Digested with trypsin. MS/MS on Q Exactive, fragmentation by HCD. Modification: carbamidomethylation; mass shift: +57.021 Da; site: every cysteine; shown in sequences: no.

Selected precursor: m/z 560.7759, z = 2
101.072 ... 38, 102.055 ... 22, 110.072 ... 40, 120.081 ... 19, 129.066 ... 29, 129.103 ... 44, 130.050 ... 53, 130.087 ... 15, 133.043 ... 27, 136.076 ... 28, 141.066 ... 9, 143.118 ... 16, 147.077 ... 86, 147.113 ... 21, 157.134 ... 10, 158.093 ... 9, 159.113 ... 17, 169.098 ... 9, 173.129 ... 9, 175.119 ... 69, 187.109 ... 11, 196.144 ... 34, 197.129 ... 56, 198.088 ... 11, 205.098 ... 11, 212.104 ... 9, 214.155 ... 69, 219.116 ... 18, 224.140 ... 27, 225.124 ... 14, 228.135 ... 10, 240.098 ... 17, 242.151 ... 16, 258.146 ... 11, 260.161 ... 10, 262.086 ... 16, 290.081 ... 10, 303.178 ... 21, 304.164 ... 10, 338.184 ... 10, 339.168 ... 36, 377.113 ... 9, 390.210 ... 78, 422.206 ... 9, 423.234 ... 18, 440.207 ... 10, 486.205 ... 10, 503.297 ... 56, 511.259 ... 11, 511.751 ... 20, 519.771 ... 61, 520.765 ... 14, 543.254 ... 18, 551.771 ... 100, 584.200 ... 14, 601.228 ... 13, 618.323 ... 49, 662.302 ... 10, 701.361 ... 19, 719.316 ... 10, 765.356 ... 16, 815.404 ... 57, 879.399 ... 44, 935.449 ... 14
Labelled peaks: {"y1 +R": 175.119, "y2 +Q": 303.178, "y3 +S": 390.210, "y4 +L": 503.297, "y5 +D": 618.323, "y6 +M[+15.9949]": 765.356, "y7 +N": 879.399, "y7++": 440.207, "b2 +QL": 242.151, "y1-NH3": 158.093, "y6-CH4SO": 701.361, "y7-CH4SO": 815.404, "b2-H2O": 224.140, "b2-NH3": 225.124, "b3-H2O": 338.184, "b3-NH3": 339.168, "b4-NH3": 486.205, "b5-NH3": 601.228, "a1": 101.072, "a2": 214.155, "prec-H2O++": 551.771, "int. LN": 228.135, "int. NM[+15.9949]": 262.086, "int. NM[+15.9949]D": 377.113}
Best candidate: QLNM[+15.9949]DLSQR
Match confidence: 99%
Modifications: oxidation on M4
Intensity explained: 48%
Backbone bonds with an ion: 7 of 8
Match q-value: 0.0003
Order not fixed by the main ion series: Q1-L2